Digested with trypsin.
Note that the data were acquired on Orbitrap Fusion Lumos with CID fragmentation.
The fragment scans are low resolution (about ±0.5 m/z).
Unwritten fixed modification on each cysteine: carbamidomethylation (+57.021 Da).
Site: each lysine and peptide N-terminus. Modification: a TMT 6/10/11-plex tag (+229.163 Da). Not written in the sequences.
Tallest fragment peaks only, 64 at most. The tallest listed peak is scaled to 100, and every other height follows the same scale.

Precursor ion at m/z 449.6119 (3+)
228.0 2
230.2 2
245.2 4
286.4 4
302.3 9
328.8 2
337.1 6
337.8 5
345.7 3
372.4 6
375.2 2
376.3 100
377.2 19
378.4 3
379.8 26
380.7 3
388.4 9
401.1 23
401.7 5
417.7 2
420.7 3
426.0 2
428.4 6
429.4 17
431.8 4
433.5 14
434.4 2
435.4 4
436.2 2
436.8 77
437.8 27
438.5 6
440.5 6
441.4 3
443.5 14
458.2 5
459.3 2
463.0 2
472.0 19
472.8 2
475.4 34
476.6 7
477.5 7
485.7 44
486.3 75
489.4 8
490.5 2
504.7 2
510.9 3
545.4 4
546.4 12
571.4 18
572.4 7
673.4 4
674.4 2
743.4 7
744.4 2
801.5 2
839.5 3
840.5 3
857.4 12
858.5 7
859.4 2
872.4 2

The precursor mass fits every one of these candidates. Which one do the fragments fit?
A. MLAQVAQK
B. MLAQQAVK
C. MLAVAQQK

Selected: B, MLAQQAVK.

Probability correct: 0.99
Labelled peaks:
mz,ion
376.3,y1
436.8,b6^2
486.3,b7^2
475.4,y2
401.1,b5^2
377.2,y1+i
546.4,y3
545.4,b3
673.4,b4
872.4,b6
801.5,b5